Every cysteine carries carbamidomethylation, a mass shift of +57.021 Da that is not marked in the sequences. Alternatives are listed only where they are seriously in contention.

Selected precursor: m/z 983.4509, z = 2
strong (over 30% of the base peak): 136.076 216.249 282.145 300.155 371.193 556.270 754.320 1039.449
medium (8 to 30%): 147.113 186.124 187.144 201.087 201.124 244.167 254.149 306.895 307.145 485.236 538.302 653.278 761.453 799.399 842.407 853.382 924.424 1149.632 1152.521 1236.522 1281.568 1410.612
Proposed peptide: [+42.0106]-ASVANAEELDAVTCSVCK 99%
Chemical formula: C79H132N22O32S2
Error: +2.7 ppm
Share of listed intensity explained: 58%
Precursor neutral mass: 1964.887 Da
Assignments: y1+ at 147.113 | y2+ at 307.145 | y5+ at 653.278 | y6+ at 754.320 | y7+ at 853.382 | y8+ at 924.424 | y9+ at 1039.449 | y10+ at 1152.521 | y11+ at 1281.568 | y12+ at 1410.612 | b2+ at 201.087 | b3+ at 300.155 | b4+ at 371.193 | b5+ at 485.236 | b6+ at 556.270 | b3-H2O+ at 282.145 | int VT at 201.124

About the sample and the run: Cleaved with trypsin. Mass spectrometer Q Exactive HF-X, fragmentation HCD.